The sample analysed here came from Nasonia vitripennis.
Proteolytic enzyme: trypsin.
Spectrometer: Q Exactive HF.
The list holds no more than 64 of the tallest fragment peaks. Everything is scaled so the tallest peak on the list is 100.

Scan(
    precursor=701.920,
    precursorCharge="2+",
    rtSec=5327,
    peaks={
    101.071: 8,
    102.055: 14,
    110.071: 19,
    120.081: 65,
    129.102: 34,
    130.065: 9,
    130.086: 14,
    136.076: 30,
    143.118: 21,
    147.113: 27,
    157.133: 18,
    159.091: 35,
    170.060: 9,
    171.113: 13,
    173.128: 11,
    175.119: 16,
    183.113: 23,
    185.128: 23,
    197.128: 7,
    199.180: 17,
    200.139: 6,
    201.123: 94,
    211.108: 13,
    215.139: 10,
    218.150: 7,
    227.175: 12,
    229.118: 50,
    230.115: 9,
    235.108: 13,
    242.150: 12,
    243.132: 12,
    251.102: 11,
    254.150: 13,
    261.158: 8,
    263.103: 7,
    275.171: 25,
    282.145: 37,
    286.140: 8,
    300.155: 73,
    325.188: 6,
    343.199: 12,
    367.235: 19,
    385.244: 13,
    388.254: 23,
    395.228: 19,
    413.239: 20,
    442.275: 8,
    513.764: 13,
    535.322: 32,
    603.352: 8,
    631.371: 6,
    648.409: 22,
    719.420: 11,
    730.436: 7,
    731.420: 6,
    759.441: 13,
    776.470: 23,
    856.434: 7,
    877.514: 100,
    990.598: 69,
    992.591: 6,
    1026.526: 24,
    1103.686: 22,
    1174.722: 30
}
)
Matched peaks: 877.514 y_8, 201.123 a_2, 300.155 b_3, 990.598 y_9, 120.081 imm. F, 229.118 b_2, 282.145 b_3-H2O, 129.102 y_1-H2O, 535.322 y_5, 1174.722 y_11, 147.113 y_1, 275.171 y_3, 388.254 y_4, 776.470 y_7, 185.128 internal AL, 1103.686 y_10, 648.409 y_6, 143.118 internal VA-CO, 413.239 b_4, 395.228 b_4-H2O, 157.133 internal AL-CO, 199.180 internal LL-CO, 102.055 a_1, 130.086 y_1-NH3, 385.244 a_4, 759.441 y_7-NH3, 211.108 b_2-H2O, 171.113 internal VA, 227.175 internal LL, 343.199 internal LTQ, 242.150 internal QI, 215.139 internal LT, 230.115 internal TQ, 261.158 internal IF, 101.071 imm. Q, 197.128 internal LT-H2O, 218.150 y_2, 325.188 internal LTQ-H2O, 200.139 y_2-H2O
Putative peptide: EVALLTQIFLGAK
How sure: 0.99
Modifications: none
Calculated mass: 1401.8232 Da
Matched intensity: 75%
Precursor neutral mass: 1401.825 Da
Residues whose order the peaks leave open: E1-V2